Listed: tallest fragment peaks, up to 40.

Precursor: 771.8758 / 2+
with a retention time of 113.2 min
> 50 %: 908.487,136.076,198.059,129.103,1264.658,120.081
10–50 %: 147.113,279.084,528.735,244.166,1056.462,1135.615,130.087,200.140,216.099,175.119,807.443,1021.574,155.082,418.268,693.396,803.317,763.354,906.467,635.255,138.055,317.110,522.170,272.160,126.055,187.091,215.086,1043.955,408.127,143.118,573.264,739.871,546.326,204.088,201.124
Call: M(+15.99)MENITNFQSAIK
Certainty: 55%
Alternative assignments: MM(+15.99)ENITNFQSAIK, 45%
Organism: Bombyx mori; Neutral mass: 1541.737 Da
Peak annotations (top candidate): 147.113 y1, 418.268 y4, 546.326 y5, 693.396 y6, 807.443 y7, 908.487 y8, 1021.574 y9, 1135.615 y10, 1264.658 y11, 279.084 b2, 408.127 b3, 522.170 b4, 635.255 b5, 129.103 y1-H2O, 130.087 y1-NH3, 215.086 b2-CH4SO, 739.871 precursor-CH4SO^2, 763.354 precursor-NH3^2, 216.099 int TN, 272.160 int SAI, 120.081 immonium F

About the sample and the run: Sampled organism(s): Bombyx mori. Sample conditions: extract: HILIC glycopeptide enrichment, trypsin in-solution digest. Protein digestion was performed with trypsin. Spectra were recorded on Q Exactive HF using HCD fragmentation.